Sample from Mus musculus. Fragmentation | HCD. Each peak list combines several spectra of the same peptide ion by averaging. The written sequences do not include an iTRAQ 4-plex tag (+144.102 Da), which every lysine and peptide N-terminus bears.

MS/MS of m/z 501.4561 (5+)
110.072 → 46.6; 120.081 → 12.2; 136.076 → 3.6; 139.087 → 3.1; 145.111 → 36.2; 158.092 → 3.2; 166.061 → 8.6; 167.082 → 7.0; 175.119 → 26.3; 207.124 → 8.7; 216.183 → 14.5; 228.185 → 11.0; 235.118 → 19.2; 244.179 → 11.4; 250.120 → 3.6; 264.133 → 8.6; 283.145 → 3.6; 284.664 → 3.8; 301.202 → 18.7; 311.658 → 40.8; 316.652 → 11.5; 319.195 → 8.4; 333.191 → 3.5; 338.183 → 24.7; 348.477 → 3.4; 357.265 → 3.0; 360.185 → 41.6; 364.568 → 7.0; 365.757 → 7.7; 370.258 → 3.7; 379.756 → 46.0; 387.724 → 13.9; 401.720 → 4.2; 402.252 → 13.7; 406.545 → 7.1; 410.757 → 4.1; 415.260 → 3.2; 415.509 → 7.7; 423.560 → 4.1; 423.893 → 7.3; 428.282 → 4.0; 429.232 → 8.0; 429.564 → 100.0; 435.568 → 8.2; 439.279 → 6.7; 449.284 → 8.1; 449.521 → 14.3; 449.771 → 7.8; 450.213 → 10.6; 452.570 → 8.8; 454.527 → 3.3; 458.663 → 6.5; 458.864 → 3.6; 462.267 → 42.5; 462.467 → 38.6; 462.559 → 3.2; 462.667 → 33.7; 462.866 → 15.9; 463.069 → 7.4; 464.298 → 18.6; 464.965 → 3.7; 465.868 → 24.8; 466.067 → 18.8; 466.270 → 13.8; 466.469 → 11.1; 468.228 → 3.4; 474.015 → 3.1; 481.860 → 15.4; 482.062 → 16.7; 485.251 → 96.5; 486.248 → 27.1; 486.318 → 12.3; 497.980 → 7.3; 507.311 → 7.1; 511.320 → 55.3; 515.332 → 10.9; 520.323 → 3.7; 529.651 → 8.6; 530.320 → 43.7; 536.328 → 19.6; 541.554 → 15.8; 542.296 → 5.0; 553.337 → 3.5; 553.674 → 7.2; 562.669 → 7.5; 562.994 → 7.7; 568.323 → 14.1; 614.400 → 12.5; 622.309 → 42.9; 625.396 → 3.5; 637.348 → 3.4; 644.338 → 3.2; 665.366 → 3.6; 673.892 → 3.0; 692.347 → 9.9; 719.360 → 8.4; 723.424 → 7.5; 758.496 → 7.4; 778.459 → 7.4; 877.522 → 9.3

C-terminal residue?
R, that is, arginine.

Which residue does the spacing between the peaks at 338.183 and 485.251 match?
Observed 147.068, residue mass 147.068, matched to phenylalanine (F).

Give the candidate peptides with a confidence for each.
VLEKPPS(ph)PKES(ph)PHFYR, 0.99

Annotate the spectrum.
110.072 immonium H, 120.081 immonium F, 136.076 immonium Y, 145.111 cleaved tag, 158.092 y1-NH3, 175.119 y1, 216.183 a1, 244.179 b1, 311.658 y4++, 338.183 y2, 357.265 b2, 360.185 y5++, 379.756 b4++, 428.282 b5++, 468.228 y3-NH3, 481.860 precursor-H3PO4^5, 482.062 precursor-H3PO4^5 isotope, 485.251 y3, 486.248 y3 isotope, 511.320 b7-H3PO4++, 515.332 internal-LEK, 622.309 y4, 719.360 y5, 758.496 b4

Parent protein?
Junctophilin-1 (Jph1, Q9ET80), residues 442 to 457.

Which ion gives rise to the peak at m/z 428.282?
That's b5++ at m/z 428.282, in other words the first 5 residues (VLEKP), charge 2+.